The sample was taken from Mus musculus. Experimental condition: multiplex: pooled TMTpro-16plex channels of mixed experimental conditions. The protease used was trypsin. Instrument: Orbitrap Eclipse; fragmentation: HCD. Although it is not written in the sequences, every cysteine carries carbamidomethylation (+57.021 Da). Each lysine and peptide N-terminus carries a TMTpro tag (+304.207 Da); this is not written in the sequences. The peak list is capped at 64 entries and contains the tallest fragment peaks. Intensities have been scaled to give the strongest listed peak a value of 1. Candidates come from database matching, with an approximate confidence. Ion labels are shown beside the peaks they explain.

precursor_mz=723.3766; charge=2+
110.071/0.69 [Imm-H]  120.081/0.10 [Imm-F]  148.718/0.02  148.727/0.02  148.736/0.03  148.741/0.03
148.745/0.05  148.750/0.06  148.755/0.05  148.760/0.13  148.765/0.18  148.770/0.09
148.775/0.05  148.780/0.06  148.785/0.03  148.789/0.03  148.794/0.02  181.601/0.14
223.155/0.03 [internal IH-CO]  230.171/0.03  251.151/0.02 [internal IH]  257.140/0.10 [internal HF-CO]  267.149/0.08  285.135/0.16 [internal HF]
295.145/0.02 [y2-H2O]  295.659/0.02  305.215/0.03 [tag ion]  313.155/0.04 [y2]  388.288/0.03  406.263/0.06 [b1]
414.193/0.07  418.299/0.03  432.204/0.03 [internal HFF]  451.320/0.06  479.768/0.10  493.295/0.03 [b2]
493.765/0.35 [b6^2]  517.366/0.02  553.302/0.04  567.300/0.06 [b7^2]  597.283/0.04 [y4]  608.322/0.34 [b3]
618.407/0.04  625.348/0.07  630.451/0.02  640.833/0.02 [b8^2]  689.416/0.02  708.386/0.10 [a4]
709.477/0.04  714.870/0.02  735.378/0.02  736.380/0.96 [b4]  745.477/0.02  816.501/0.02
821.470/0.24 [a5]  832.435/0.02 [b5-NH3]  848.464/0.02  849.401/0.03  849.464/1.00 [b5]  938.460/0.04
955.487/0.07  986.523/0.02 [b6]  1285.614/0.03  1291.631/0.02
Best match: TSDQIHFFF, 99%
Modified residues: only the fixed ones; Theoretical neutral mass: 1444.7312 Da; Matched intensity: 70%; Backbone bonds with an ion: 8 of 8; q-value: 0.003; Precursor neutral mass: 1444.739 Da; Order not fixed by the main ion series: none